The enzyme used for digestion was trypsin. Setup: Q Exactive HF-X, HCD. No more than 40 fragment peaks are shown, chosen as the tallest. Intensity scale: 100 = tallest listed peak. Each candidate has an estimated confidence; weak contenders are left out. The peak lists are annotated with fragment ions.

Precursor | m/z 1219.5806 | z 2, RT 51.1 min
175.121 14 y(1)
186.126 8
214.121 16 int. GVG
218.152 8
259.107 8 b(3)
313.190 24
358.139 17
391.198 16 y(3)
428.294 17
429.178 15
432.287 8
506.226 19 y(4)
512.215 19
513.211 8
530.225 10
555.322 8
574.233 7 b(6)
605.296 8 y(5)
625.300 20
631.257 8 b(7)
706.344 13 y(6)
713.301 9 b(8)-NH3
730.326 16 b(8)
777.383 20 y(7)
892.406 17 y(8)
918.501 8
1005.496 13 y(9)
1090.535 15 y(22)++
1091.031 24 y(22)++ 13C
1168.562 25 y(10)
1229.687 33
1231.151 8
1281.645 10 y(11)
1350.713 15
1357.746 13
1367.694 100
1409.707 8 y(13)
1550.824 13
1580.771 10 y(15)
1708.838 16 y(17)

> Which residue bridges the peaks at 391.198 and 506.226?
Gap of 115.028 observed, consistent with residue mass 115.027 for aspartate (D).

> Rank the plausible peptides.
SGNPSMGVGAGNGAIYLDATVDTDR
Confidence in the match: secure

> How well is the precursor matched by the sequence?
By calculation the m/z is 1219.5663, which means an error of +11.8 ppm.